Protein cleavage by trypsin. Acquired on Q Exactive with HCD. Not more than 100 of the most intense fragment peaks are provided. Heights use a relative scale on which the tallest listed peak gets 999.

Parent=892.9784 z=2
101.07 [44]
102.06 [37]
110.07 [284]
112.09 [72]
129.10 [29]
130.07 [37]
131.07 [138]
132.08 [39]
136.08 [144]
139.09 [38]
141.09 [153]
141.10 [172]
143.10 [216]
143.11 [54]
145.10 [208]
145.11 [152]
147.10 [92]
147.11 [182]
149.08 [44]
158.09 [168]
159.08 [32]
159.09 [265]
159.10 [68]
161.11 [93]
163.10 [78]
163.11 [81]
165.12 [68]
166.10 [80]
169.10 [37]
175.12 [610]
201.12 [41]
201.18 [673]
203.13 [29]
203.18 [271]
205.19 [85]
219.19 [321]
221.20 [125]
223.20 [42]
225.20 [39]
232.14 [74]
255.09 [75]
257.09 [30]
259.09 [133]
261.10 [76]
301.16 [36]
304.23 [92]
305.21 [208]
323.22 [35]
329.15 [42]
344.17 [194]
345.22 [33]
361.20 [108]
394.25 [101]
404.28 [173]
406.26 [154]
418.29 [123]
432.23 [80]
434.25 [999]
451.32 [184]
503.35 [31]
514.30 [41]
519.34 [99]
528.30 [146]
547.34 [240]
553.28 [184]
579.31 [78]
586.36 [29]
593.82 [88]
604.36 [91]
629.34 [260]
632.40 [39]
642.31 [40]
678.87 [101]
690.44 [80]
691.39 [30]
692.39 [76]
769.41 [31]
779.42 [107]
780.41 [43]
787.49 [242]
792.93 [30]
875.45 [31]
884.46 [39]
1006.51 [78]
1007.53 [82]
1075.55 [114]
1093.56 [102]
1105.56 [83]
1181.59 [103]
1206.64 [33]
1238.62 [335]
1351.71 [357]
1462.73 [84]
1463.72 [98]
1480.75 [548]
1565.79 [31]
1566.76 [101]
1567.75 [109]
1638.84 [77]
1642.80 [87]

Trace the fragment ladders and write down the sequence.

For precursor m/z 892.9784 and charge 2+: neutral mass 1783.942 Da.

Beginning at water plus a proton (19.018), read the y ions from the C-terminus:
y1 175.12: +156.10 = R
y2 361.20: +186.08 = W
y3 432.23: +71.03 = A
y4 579.31: +147.08 = F
y5 692.39: +113.08 = L/I
y6 779.42: +87.03 = S
y8 1007.53: +228.11 = maybe D + L/I, or E + V, or M + P; order not shown
y10 1181.59: +174.06 = possibly S + S
y11 1238.62: +57.03 = G
y12 1351.71: +113.09 = L/I
Delta (MH+ - last y): 433.24 = E with the terminal +304.21

The b-ion series, read from the N-terminus, with a start of 1.007 (one proton):
b1 434.25: +433.24 = E with the terminal +304.21
b2 547.34: +113.09 = L/I
b3 604.36: +57.02 = G
b4 691.39: +87.03 = S
b 1093.56: +402.17 = an unassigned stretch
b 1206.64: +113.08 = L/I

From b 691.39, y 1007.53 and the neutral mass: 87.04 = S

Sequence with mass gaps: [iTRAQ8plex]-ELGSS[228.11 Da]SLFAWR. Read L as L or I.

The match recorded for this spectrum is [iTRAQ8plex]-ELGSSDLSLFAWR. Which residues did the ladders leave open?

The gap of 228.11 is DL, calculated 228.111.
Peptide mass: 1783.941 Da (calculated).

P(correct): 99%
Explained peaks:
- E immonium, 102.06
- R-NH3 immonium, 112.09
- y1-NH3, 158.09
- W immonium, 159.09
- y1, 175.12
- whole tag, 305.21
- y2-NH3, 344.17
- y2, 361.20
- a1, 406.26
- y3, 432.23
- b1, 434.25
- a2, 519.34
- b2, 547.34
- y4, 579.31
- b3, 604.36
- b4, 691.39
- y5, 692.39
- y6, 779.42
- b6-H2O, 875.45
- precursor-NH3 2+, 884.46
- y8, 1007.53
- b8-H2O, 1075.55
- b8, 1093.56
- y10, 1181.59
- b9, 1206.64
- y11, 1238.62
- y12, 1351.71